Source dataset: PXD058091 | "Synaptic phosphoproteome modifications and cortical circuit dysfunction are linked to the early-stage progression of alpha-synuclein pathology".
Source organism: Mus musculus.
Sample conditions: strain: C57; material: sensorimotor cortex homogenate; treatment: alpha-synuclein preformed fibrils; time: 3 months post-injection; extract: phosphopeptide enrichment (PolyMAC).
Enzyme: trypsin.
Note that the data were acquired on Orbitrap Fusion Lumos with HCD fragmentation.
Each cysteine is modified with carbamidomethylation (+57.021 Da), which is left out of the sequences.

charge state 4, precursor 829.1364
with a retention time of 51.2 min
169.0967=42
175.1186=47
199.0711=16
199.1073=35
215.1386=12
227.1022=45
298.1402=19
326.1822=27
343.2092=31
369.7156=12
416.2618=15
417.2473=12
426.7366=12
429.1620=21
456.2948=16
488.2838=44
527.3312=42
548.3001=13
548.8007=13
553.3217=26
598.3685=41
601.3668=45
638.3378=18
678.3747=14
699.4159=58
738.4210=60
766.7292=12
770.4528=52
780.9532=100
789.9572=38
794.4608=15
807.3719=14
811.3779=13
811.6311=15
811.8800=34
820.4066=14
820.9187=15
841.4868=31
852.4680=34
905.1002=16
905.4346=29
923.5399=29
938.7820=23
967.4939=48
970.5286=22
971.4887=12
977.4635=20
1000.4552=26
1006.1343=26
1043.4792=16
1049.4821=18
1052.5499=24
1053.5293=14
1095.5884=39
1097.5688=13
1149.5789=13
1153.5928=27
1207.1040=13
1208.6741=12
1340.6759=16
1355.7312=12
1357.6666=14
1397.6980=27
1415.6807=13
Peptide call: APESDTGDEDQDQERDAVFLKDNHLAIER
Match confidence: very high, 99%
PTMs: none | Chemical formula: C137H213N41O55 | Calculated mass: 3312.5131 Da | Error: +1.0 ppm | Intensity explained: 40% | Bonds covered: 15 of 28 | Residues whose order the peaks leave open: S4-D5, G7-V18, I27-E28
Annotation:
175.1186	y1
417.2473	y3
488.2838	y4
601.3668	y5
738.4210	y6
369.7156	y6(2+)
852.4680	y7
426.7366	y7(2+)
967.4939	y8
1095.5884	y9
548.3001	y9(2+)
1208.6741	y10
1355.7312	y11
678.3747	y11(2+)
905.1002	y23(3+)
938.7820	y24(3+)
1006.1343	y26(3+)
811.3779	y28(4+)
169.0967	b2
298.1402	b3
429.1620	internal-PESD
548.8007	y9(2+) isotope
811.6311	y28(4+) isotope
811.8800	y28(4+) 2nd isotope
905.4346	y23(3+) isotope